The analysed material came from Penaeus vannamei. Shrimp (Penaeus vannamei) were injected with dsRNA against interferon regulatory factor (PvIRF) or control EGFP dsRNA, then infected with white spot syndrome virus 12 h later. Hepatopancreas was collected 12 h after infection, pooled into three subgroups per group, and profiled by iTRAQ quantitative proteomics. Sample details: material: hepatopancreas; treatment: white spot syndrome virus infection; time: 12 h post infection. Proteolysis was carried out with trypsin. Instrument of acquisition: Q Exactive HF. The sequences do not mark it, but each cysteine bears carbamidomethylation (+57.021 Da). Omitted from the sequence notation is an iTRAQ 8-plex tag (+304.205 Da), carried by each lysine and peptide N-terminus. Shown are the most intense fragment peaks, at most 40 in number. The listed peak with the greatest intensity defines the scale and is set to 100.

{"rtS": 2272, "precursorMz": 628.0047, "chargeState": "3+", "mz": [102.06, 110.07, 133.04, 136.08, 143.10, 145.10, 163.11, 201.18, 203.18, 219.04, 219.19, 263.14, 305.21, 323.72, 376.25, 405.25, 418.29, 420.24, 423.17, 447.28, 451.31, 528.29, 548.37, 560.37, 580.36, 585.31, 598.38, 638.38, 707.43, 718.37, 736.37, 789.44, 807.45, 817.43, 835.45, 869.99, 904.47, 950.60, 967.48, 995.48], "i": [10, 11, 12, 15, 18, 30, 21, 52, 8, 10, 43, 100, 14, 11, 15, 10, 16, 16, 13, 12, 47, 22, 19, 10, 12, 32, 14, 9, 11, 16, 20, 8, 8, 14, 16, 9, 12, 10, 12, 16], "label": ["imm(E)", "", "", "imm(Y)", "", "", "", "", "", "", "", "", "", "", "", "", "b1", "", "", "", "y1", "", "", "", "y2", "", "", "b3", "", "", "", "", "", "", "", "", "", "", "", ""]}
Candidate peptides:
1. LGYTGTEFEEK [low]